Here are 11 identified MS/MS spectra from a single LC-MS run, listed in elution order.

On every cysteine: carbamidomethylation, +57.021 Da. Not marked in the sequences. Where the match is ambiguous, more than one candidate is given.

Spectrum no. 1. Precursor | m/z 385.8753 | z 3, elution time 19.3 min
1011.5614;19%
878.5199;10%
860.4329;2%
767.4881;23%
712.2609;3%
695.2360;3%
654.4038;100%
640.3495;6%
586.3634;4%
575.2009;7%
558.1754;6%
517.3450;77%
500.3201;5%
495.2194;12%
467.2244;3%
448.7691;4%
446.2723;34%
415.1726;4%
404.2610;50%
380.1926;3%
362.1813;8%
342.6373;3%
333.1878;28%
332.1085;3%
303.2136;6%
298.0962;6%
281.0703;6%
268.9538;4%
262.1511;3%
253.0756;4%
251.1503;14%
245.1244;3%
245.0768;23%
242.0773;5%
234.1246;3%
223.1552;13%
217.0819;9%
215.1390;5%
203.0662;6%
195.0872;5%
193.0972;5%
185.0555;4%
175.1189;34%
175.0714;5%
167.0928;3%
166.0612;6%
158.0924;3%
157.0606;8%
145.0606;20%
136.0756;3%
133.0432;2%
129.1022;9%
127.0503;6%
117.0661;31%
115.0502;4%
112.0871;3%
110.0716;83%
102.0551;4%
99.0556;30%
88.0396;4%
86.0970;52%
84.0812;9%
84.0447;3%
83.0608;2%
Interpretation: GSDEIHITKR
Posterior probability: 0.99
Next best: none close
Mass error: -0.3 ppm
Matched peaks: 175.1189: y1, 303.2136: y2, 404.2610: y3, 517.3450: y4, 654.4038: y5, 767.4881: y6, 448.7691: y7(2+), 1011.5614: y8, 145.0606: b2, 158.0924: y1-NH3, 500.3201: y4-NH3, 878.5199: y7-H2O, 127.0503: b2-H2O, 242.0773: b3-H2O, 117.0661: a2, 175.0714: int(SD-CO), 185.0555: int(SD-H2O), 203.0662: int(SD), 215.1390: int(IT), 217.0819: int(DE-CO), 223.1552: int(IH-CO), 245.0768: int(DE), 251.1503: int(IH), 332.1085: int(SDE), 362.1813: int(EIH-H2O), 380.1926: int(EIH), 495.2194: int(DEIH), 84.0447: immonium E-H2O, 84.0812: immonium K-NH3, 86.0970: immonium L/I, 88.0396: immonium D, 102.0551: immonium E, 110.0716: immonium H, 112.0871: immonium R-NH3
Probably mixed in: CHGYGHIASR/3 at m/z 386.51, with 262.1511: y2, 298.0962: b2, 333.1878: y3, 446.2723: y4, 575.2009: b5, 640.3495: y6, 712.2609: b6, 860.4329: y8

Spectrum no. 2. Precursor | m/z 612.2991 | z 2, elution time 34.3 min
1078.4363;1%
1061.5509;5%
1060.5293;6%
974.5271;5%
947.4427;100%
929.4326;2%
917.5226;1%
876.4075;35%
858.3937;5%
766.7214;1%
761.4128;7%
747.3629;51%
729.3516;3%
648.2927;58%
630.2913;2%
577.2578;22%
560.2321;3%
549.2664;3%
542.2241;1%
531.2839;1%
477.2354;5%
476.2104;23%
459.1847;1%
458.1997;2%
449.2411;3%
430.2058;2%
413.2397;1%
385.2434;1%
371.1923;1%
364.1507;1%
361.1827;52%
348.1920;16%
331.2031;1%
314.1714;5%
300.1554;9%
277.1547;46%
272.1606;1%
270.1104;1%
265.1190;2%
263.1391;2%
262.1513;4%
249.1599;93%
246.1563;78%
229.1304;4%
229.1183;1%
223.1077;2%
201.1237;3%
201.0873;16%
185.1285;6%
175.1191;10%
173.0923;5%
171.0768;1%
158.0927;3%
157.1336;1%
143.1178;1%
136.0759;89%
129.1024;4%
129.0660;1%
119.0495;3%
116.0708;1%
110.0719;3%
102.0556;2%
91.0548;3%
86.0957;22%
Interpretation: YLAEVATDDAR
Posterior probability: 0.99
Next best: none close
Mass error: +0.5 ppm
Matched peaks: 175.1191: y1, 246.1563: y2, 361.1827: y3, 476.2104: y4, 577.2578: y5, 648.2927: y6, 747.3629: y7, 876.4075: y8, 947.4427: y9, 1060.5293: y10, 277.1547: b2, 348.1920: b3, 477.2354: b4, 158.0927: y1-NH3, 229.1304: y2-NH3, 458.1997: y4-H2O, 459.1847: y4-NH3, 560.2321: y5-NH3, 729.3516: y7-H2O, 858.3937: y8-H2O, 929.4326: y9-H2O, 249.1599: a2, 449.2411: a4, 157.1336: int(LA-CO), 173.0923: int(AT), 185.1285: int(LA), 201.0873: int(AE), 201.1237: int(EV-CO), 229.1183: int(EV), 272.1606: int(VAT), 300.1554: int(AEV), 314.1714: int(LAE), 371.1923: int(AEVA), 413.2397: int(LAEV), 86.0957: immonium L/I, 102.0556: immonium E, 136.0759: immonium Y

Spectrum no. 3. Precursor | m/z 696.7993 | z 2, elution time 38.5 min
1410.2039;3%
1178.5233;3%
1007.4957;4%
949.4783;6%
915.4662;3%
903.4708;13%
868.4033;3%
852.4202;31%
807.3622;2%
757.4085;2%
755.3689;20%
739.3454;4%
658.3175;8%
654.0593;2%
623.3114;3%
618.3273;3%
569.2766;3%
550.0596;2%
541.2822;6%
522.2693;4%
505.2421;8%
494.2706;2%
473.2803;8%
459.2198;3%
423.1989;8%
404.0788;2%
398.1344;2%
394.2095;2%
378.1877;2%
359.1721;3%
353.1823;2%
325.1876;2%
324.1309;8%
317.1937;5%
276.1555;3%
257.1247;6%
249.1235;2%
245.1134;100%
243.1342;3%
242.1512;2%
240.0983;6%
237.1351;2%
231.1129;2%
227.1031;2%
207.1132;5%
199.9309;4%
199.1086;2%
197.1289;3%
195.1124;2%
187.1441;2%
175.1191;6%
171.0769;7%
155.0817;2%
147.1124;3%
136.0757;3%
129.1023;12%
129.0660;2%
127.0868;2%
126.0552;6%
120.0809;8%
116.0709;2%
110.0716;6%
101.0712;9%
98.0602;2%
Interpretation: FTQQLENDGDPE
Posterior probability: 0.90
Next best: none close
Mass error: -0.0 ppm
Matched peaks: 245.1134: y2, 249.1235: b2, 505.2421: b4, 618.3273: b5, 227.1031: y2-H2O, 231.1129: b2-H2O, 359.1721: b3-H2O, 101.0712: immonium Q, 120.0809: immonium F
Probably mixed in: GEHVVTMNVDGPPPPEDAAR/3 at m/z 696.67, with 175.1191: y1, 317.1937: y3, 324.1309: b3, 423.1989: b4, 522.2693: b5, 623.3114: b6, 658.3175: y6, 755.3689: y7, 852.4202: y8, 868.4033: b8, 949.4783: y9

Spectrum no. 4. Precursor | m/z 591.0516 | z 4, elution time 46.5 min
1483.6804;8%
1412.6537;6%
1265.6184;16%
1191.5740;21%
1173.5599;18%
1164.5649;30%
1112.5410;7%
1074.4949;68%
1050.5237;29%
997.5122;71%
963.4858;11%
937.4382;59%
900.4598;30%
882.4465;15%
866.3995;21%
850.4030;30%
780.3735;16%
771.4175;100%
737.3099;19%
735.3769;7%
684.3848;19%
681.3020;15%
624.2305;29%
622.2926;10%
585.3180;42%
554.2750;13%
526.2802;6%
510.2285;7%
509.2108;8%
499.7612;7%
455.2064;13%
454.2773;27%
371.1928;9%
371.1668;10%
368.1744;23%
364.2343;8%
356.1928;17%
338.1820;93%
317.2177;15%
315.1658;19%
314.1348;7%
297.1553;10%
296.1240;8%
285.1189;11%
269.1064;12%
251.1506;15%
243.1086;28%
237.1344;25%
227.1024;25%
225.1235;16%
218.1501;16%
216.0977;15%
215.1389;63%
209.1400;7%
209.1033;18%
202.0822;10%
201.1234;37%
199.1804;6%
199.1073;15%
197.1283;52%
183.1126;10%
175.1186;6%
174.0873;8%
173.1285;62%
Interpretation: VTNSLILHANADDPESVMHVAK
Posterior probability: 0.99
Next best: none close
Mass error: -0.9 ppm
Matched peaks: 218.1501: y2, 317.2177: y3, 454.2773: y4, 585.3180: y5, 684.3848: y6, 771.4175: y7, 900.4598: y8, 997.5122: y9, 1112.5410: y10, 1412.6537: y13, 1483.6804: y14, 201.1234: b2, 315.1658: b3, 882.4465: y8-H2O, 183.1126: b2-H2O, 297.1553: b3-H2O, 173.1285: a2, 296.1240: int(PES-H2O), 314.1348: int(PES), 364.2343: int(ILH), 368.1744: int(VMH), 455.2064: int(SVMH), 681.3020: int(PESVMH)

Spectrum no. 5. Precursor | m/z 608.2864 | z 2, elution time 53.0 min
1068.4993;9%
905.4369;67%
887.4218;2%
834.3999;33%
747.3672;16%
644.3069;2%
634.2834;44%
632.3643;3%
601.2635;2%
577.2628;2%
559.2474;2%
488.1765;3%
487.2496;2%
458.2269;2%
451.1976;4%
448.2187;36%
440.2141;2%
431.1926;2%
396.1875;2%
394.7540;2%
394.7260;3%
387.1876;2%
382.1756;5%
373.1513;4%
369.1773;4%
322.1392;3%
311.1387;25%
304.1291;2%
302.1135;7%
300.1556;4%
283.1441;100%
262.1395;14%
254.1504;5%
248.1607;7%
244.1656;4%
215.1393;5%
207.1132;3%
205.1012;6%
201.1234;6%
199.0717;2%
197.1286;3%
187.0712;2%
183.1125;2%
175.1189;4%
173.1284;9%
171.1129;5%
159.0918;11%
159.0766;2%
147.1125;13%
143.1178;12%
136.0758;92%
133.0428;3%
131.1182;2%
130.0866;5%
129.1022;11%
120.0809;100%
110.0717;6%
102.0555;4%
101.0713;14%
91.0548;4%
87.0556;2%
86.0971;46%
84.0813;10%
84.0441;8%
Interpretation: FYASIGEWDK
Posterior probability: 0.99
Next best: none close
Mass error: -2.1 ppm
Matched peaks: 147.1125: y1, 262.1395: y2, 448.2187: y3, 577.2628: y4, 634.2834: y5, 747.3672: y6, 834.3999: y7, 905.4369: y8, 1068.4993: y9, 311.1387: b2, 382.1756: b3, 129.1022: y1-H2O, 130.0866: y1-NH3, 431.1926: y3-NH3, 559.2474: y4-H2O, 887.4218: y8-H2O, 451.1976: b4-H2O, 283.1441: a2, 143.1178: int(IG-CO), 159.0766: int(AS), 171.1129: int(IG), 173.1284: int(SI-CO), 183.1125: int(SI-H2O), 187.0712: int(GE), 201.1234: int(SI), 300.1556: int(IGE), 302.1135: int(WD), 304.1291: int(YAS-H2O), 322.1392: int(YAS), 373.1513: int(GEW), 387.1876: int(SIGE), 488.1765: int(GEWD), 84.0441: immonium E-H2O, 84.0813: immonium K-NH3, 86.0971: immonium L/I, 102.0555: immonium E, 120.0809: immonium F, 136.0758: immonium Y, 159.0918: immonium W

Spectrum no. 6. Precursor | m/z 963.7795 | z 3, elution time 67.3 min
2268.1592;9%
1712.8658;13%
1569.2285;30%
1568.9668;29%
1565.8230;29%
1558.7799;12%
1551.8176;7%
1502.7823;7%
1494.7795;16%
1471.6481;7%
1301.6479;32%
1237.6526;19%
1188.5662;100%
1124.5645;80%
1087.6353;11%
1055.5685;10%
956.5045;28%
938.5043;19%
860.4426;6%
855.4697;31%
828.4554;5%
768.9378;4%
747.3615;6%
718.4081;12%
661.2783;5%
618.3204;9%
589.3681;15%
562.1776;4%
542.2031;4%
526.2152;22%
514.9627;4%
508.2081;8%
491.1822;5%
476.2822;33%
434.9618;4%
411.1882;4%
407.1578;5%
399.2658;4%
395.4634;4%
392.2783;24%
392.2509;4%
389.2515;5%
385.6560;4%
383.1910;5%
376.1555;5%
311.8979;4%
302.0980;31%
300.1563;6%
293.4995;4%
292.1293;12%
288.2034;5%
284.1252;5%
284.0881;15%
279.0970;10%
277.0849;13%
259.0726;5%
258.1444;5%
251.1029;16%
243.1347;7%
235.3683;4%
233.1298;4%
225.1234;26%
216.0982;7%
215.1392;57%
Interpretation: ELGEDYDYQFAGSLLGEM[Oxidation]HEISTLR
Posterior probability: 0.90
Next best: none close
Mass error: -0.3 ppm
Matched peaks: 288.2034: y2, 389.2515: y3, 476.2822: y4, 589.3681: y5, 718.4081: y6, 855.4697: y7, 1188.5662: y10, 1301.6479: y11, 1558.7799: y14, 243.1347: b2, 300.1563: b3, 938.5043: y8-CH4SO, 1124.5645: y10-CH4SO, 1237.6526: y11-CH4SO, 1565.8230: y15-CH4SO, 225.1234: b2-H2O, 411.1882: b4-H2O, 526.2152: b5-H2O, 215.1392: a2, 216.0982: int(AGS), 258.1444: int(GSL), 284.0881: int(GED-H2O), 302.0980: int(GED), 407.1578: int(DYQ)

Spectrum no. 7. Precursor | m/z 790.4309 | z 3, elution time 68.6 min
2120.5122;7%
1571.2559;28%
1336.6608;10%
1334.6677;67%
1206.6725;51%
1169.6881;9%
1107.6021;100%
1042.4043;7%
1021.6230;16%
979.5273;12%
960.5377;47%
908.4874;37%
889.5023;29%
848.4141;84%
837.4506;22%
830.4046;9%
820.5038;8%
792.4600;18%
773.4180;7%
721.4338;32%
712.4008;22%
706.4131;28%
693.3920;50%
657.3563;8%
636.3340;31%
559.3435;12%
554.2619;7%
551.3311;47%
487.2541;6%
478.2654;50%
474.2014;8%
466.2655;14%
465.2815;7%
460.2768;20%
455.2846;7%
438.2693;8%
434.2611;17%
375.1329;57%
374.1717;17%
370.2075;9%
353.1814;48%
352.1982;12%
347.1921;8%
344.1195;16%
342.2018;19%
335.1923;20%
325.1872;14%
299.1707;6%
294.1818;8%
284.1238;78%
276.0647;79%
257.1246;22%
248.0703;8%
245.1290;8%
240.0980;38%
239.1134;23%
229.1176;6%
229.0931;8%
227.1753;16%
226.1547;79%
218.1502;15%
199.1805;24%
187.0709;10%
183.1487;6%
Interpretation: QQLILDVPKPFELPDGTPSFK
Posterior probability: 0.90
Next best: none close
Mass error: +1.3 ppm
Matched peaks: 294.1818: y2, 478.2654: y4, 636.3340: y6, 848.4141: y8, 1334.6677: y12, 257.1246: b2, 370.2075: b3, 830.4046: y8-H2O, 239.1134: b2-H2O, 240.0980: b2-NH3, 352.1982: b3-H2O, 353.1814: b3-NH3, 465.2815: b4-H2O, 466.2655: b4-NH3, 693.3920: b6-H2O, 792.4600: b7-H2O, 342.2018: int(ILD), 374.1717: int(PFE), 455.2846: int(LILD), 487.2541: int(PFEL), 712.4008: int(PKPFEL)
Probably mixed in: DCVVFAVENIVTSK/2 at m/z 790.90, with 276.0647: b2, 335.1923: y3, 375.1329: b3, 434.2611: y4, 474.2014: b4, 889.5023: y8, 960.5377: y9, 1107.6021: y10, 1206.6725: y11

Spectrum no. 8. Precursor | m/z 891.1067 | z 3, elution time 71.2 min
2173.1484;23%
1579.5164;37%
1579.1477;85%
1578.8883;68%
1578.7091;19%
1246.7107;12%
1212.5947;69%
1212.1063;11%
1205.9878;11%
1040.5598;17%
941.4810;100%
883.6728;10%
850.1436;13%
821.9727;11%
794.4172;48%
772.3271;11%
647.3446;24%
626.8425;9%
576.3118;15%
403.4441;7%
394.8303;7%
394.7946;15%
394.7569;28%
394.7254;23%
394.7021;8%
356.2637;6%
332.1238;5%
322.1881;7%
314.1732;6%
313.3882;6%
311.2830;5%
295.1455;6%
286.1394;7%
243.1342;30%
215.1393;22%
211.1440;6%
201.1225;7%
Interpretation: LEAMDNGKTVESALGDVFFAAQTTR
Posterior probability: 0.90
Next best: none close
Mass error: +0.9 ppm
Matched peaks: 576.3118: y5, 647.3446: y6, 794.4172: y7, 941.4810: y8, 1040.5598: y9, 1212.5947: y11, 243.1342: b2, 314.1732: b3, 215.1393: a2, 201.1225: int(TV), 286.1394: int(LGD), 295.1455: int(FF)

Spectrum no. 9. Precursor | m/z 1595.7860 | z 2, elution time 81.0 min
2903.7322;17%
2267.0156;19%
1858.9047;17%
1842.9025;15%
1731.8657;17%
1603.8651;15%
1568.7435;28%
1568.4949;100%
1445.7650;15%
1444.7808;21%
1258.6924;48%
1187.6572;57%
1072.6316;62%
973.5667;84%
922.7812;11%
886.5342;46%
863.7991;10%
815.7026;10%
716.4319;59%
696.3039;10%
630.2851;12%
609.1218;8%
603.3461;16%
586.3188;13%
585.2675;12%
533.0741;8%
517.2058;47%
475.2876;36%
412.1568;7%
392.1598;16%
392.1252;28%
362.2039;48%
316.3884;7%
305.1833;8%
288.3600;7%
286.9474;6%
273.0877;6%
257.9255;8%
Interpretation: EGYQGLVDGGQNIQEASWADVSGILQLGGTK
Posterior probability: 0.90
Next best: none close
Mass error: -0.1 ppm
Matched peaks: 305.1833: y3, 362.2039: y4, 475.2876: y5, 603.3461: y6, 716.4319: y7, 886.5342: y9, 973.5667: y10, 1072.6316: y11, 1187.6572: y12, 1258.6924: y13, 1444.7808: y14, 1731.8657: y17, 586.3188: y6-NH3, 1842.9025: y18-NH3, 517.2058: b5-H2O, 630.2851: b6-H2O

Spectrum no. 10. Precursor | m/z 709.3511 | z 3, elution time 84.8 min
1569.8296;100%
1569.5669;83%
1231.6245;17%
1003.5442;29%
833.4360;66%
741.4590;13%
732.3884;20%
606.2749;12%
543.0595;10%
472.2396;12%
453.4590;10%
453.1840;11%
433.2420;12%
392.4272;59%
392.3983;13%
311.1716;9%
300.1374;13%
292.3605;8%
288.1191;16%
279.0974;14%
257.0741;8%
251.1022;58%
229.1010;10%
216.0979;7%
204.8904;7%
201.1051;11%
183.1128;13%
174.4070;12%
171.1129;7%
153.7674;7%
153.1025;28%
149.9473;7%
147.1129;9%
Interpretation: DYFENLLPMAVTEAVNTAK
Posterior probability: 0.90
Next best: none close
Mass error: -4.1 ppm
Matched peaks: 147.1129: y1, 433.2420: y4, 732.3884: y7, 833.4360: y8, 1003.5442: y10, 1231.6245: y12, 279.0974: b2, 251.1022: a2, 300.1374: int(PMA)

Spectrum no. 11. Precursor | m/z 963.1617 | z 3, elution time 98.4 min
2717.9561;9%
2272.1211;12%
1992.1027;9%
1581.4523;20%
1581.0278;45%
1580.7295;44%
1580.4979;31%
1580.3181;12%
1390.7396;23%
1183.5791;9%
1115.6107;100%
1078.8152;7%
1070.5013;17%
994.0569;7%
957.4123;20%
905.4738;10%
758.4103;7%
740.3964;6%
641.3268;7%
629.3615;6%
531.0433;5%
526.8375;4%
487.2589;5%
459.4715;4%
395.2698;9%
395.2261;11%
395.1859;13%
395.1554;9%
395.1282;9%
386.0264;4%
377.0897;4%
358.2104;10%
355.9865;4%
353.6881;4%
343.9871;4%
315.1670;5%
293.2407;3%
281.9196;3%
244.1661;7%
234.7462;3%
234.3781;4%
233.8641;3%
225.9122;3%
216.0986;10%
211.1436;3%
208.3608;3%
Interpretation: GSMKYFQDIITNVFQPLFEATVNPK
Posterior probability: 0.90
Next best: none close
Mass error: +0.2 ppm
Matched peaks: 244.1661: y2, 358.2104: y3, 629.3615: y6, 758.4103: y7, 905.4738: y8, 1115.6107: y10, 1390.7396: y12, 957.4123: b8, 1070.5013: b9, 1183.5791: b10, 740.3964: y7-H2O, 315.1670: int(TNV), 487.2589: int(PLFE)

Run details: The specimen is from Schistosoma mansoni. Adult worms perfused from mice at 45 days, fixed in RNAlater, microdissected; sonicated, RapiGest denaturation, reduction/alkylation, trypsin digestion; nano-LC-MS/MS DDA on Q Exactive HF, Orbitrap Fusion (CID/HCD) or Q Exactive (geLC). Sample conditions: material: esophageal fragment; time: adult, 45 days after mouse infection. Digested with trypsin.